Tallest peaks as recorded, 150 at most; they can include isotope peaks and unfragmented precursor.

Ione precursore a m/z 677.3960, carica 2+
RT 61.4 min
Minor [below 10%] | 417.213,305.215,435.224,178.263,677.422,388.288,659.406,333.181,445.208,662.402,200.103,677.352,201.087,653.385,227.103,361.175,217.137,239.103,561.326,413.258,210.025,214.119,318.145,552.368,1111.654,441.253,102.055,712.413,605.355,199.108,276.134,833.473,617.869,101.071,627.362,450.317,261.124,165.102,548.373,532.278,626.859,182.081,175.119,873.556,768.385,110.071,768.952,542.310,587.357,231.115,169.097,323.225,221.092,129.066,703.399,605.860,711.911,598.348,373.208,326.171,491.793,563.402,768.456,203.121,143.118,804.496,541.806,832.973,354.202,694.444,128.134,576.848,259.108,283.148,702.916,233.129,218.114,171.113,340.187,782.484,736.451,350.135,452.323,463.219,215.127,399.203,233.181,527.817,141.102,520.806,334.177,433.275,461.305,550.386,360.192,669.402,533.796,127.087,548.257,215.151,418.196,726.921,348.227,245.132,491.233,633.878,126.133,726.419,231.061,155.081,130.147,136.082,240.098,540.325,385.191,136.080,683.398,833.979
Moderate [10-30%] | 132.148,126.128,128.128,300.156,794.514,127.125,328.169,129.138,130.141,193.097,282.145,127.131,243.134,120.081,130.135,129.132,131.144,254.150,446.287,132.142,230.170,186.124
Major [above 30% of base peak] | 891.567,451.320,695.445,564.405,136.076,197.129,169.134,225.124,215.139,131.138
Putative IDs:
* EIGYPVMIK[TMTpro], probability 99%
PTMs: a TMTpro tag on K9
Explained intensity: 80%
Bond coverage: 7 of 8
Precursor neutral mass: 1352.777 Da
Annotated peaks:
m/z 891.57: y(5)
m/z 451.32: y(1)
m/z 695.45: y(3)
m/z 564.41: y(2)
m/z 136.08: Y immonium
m/z 197.13: internal-PV
m/z 169.13: internal-PV-CO
m/z 225.12: b(2)-H2O
m/z 215.14: a(2)
m/z 131.14: reporter
m/z 132.15: reporter
m/z 126.13: reporter
m/z 128.13: reporter
m/z 300.16: b(3)
m/z 794.51: y(4)
m/z 127.13: reporter
m/z 328.17: internal-PVM
m/z 129.14: reporter
m/z 130.14: reporter
m/z 193.10: internal-GY-CO
m/z 282.15: b(3)-H2O
m/z 127.13: reporter
m/z 243.13: b(2)
m/z 130.14: reporter
m/z 129.13: reporter
m/z 131.14: reporter
m/z 446.29: y(5)++
m/z 132.14: reporter
m/z 417.21: internal-GYPV
m/z 305.22: intact tag
m/z 435.22: a(4)
m/z 445.21: b(4)-H2O
m/z 217.14: internal-MI-CO
m/z 318.15: internal-GYP
m/z 1111.65: y(7)
m/z 441.25: internal-PVMI
m/z 102.06: a(1)
m/z 261.12: internal-YP
m/z 231.12: internal-VM
m/z 221.09: internal-GY
m/z 203.12: internal-VM-CO
m/z 143.12: internal-IG-CO
m/z 128.13: reporter
m/z 283.15: b(3)-H2O 13C
m/z 233.13: internal-YP-CO
m/z 171.11: internal-IG
m/z 452.32: y(1) 13C
m/z 463.22: b(4)
m/z 527.82: y(6)++
m/z 334.18: internal-IGY
m/z 360.19: internal-YPV
m/z 245.13: internal-MI
m/z 491.23: internal-YPVM
m/z 126.13: reporter
m/z 130.15: reporter

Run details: The analysed material came from Mus musculus. Recorded for this sample: material: heart. Proteins were subjected to digestion with trypsin. Instrument = Orbitrap Fusion Lumos; fragmentation = HCD.